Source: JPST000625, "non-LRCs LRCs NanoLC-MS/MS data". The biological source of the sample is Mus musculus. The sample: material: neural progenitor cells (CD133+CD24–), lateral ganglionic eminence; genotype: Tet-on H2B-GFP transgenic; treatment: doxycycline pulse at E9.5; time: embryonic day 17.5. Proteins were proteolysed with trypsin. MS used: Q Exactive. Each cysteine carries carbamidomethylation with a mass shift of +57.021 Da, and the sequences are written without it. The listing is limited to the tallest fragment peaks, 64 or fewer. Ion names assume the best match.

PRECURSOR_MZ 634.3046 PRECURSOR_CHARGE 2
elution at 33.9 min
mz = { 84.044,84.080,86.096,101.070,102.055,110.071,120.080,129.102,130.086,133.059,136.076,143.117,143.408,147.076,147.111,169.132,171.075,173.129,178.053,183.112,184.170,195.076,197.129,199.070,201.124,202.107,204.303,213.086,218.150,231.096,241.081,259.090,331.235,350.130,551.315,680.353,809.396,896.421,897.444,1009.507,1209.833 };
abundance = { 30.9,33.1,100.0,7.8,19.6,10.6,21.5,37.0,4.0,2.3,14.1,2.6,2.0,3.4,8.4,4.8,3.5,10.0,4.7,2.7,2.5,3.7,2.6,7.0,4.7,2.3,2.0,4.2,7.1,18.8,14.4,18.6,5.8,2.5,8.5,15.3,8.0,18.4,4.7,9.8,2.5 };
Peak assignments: 86.096: imm L/I, 129.102: y_1-H2O, 84.080: imm K-NH3, 84.044: imm E-H2O, 102.055: a_1, 231.096: a_2, 259.090: b_2, 896.421: y_8, 680.353: y_6, 241.081: b_2-H2O, 136.076: imm Y, 1009.507: y_9, 551.315: y_5, 147.111: y_1, 809.396: y_7, 218.150: y_2, 331.235: y_3, 201.124: y_2-NH3, 130.086: y_1-NH3, 350.130: internal EGY
Candidate peptides:
- EELSEEGYLAK (confident, 99%)
Mods: none | Molecular formula: C55H86N12O22 | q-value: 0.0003 | Precursor neutral mass: 1266.595 Da